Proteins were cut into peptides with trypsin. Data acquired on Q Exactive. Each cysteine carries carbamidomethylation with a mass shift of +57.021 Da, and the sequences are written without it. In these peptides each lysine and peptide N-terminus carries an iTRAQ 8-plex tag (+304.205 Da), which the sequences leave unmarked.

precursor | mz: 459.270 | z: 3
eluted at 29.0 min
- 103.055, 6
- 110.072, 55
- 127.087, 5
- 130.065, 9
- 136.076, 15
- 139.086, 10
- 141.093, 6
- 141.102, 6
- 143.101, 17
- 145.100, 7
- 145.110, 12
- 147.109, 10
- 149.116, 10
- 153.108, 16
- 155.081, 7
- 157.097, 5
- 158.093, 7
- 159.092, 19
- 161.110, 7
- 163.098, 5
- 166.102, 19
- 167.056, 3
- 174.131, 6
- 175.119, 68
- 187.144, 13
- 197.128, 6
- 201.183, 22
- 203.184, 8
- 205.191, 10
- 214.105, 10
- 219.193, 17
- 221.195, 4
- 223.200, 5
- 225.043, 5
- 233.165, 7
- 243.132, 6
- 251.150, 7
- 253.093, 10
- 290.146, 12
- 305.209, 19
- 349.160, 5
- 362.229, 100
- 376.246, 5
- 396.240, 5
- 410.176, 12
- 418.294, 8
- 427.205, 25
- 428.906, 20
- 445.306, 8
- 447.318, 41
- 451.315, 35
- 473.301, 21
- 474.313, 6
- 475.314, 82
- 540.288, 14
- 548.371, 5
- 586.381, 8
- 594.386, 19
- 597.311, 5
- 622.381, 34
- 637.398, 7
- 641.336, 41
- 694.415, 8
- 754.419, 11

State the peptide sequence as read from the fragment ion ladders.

The precursor m/z of 459.270 at charge 3+ translates to a neutral mass of 1374.788 Da.

y series, read from the C-terminus, beginning at water plus a proton (19.018):
y1 175.119: +156.101 = R
y2 290.146: +115.027 = D
y3 427.205: +137.059 = H
y4 540.288: +113.083 = L/I
y5 641.336: +101.048 = T
y6 754.419: +113.083 = L/I
Gap from the last y ion to MH+: 621.38 = an open gap

From the N-terminus, the b series, with one proton (1.007) as its origin:
b1 362.229: +361.222 = G with the terminal +304.21
b2 475.314: +113.085 = L/I
b3 622.381: +147.067 = F

Match: GLFITIHDR, calculated mass 1374.793 Da. Note that the steps do not separate L from I.

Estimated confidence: 0.99
Peak labels:
- 175.12: y1
- 290.15: y2
- 427.21: y3
- 214.11: y3²⁺
- 540.29: y4
- 641.34: y5
- 754.42: y6
- 362.23: b1
- 475.31: b2
- 622.38: b3
- 158.09: y1-NH3
- 410.18: y3-NH3
- 447.32: a2
- 594.39: a3
- 251.15: int(IH)
- 253.09: int(HD)
- 110.07: Imm-H